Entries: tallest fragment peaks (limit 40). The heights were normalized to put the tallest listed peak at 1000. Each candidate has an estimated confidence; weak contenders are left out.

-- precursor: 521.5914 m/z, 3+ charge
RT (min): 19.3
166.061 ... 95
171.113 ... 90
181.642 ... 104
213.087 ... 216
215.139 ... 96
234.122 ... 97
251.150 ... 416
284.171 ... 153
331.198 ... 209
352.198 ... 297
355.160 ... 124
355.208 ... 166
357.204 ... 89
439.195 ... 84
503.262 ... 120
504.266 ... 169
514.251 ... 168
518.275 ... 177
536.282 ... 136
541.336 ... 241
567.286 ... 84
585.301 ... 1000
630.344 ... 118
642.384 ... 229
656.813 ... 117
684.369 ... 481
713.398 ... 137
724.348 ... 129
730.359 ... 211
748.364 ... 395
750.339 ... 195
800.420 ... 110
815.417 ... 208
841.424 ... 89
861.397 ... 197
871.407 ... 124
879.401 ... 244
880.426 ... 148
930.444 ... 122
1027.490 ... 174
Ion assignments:
284.171  y2
355.208  y3
585.301  y5
684.369  y6
815.417  y7
930.444  y8
1027.490  y9
514.251  y9 2+
656.813  y12 2+
251.150  b2
352.198  b3
536.282  b5
748.364  b7
879.401  b8
567.286  y5-H2O
518.275  b5-H2O
730.359  b7-H2O
861.397  b8-H2O
213.087  int PD
439.195  int TEAH
Proposed sequence: IHTPSPDMVTEAHK - 99%
Modified residues: none
Molecular formula: C67H107N19O22S
Calculated mass: 1561.7559 Da
Precursor error: -2.2 ppm
Matched intensity: 65%
Bond coverage: 9 of 13
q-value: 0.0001
Protein: Ribosome biogenesis protein RPF2 (RPF2, P36160)
Species: Saccharomyces cerevisiae
Residues whose order the peaks leave open: I1-H2, P4-S5, T10-E11, H13-K14

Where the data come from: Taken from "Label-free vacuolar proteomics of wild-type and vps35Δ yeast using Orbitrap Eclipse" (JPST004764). The sample analysed here came from Saccharomyces cerevisiae. The sample: strain: BY4741; material: isolated vacuoles; genotype: vps35 deletion; time: stationary phase. The proteins had been digested by trypsin. Peptides were fragmented with HCD and the spectra were recorded on Orbitrap Eclipse.